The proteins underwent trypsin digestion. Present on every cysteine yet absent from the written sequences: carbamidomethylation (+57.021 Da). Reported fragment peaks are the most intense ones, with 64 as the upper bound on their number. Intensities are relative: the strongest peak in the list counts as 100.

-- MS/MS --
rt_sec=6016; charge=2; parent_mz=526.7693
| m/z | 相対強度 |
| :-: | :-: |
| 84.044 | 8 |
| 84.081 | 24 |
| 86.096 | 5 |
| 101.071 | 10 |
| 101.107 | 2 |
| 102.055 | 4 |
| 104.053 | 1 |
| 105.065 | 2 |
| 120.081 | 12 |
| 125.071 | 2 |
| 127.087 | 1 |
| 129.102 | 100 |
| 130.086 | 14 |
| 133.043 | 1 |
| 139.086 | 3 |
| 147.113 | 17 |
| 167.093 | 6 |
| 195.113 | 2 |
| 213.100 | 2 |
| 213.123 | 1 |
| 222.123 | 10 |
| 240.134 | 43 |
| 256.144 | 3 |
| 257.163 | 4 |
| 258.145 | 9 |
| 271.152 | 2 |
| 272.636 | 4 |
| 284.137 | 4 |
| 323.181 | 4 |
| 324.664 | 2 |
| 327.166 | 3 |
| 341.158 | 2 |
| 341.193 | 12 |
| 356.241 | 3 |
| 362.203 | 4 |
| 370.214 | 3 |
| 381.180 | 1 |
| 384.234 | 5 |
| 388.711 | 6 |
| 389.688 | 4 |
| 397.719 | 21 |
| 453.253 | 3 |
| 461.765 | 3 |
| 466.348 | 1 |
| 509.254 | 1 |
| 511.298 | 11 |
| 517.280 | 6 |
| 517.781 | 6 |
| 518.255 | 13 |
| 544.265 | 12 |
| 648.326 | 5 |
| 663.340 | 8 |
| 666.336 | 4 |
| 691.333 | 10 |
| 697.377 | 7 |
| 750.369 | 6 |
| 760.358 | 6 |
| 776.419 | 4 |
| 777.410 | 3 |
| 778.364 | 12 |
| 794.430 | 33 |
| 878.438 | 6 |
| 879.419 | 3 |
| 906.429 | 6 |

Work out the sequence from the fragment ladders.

With a charge of 2+, the precursor at m/z 526.7693 amounts to 1051.524 Da as a neutral molecule.

The b series is read from the N-terminus and starts from a proton (1.007):
b2 271.152: +270.145 = possibly N + R (order not shown)
b3 384.234: +113.082 = L/I
b4 544.265: +160.031 = C(+57.02)
b5 691.333: +147.068 = F
b6 778.364: +87.031 = S
b7 906.429: +128.065 = Q
From: last b ion; to: whole peptide (MH+ - H2O); difference: 128.09 = K

Result: [gap 270.145]LCFSQK, incomplete where a mass is shown. Any L could be I.

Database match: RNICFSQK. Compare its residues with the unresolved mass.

RN accounts for the 270.145 gap (calc. 270.144).
Peptide mass: 1051.523 Da (calculated).

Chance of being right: 0.99
Ions assigned: 84.044 -> immonium Q-NH3 | 84.081 -> immonium K-NH3 | 86.096 -> immonium L/I | 101.071 -> immonium Q | 101.107 -> immonium K | 120.081 -> immonium F | 129.102 -> y(1)-H2O | 130.086 -> y(1)-NH3 | 133.043 -> immonium C(cam) | 147.113 -> y(1) | 257.163 -> y(2)-H2O | 258.145 -> y(2)-NH3 | 271.152 -> b(2) | 272.636 -> b(4)++ | 356.241 -> a(3) | 362.203 -> y(3) | 384.234 -> b(3) | 389.688 -> b(6)++ | 518.255 -> precursor-NH3++ | 544.265 -> b(4) | 663.340 -> a(5) | 691.333 -> b(5) | 750.369 -> a(6) | 760.358 -> b(6)-H2O | 778.364 -> b(6) | 906.429 -> b(7)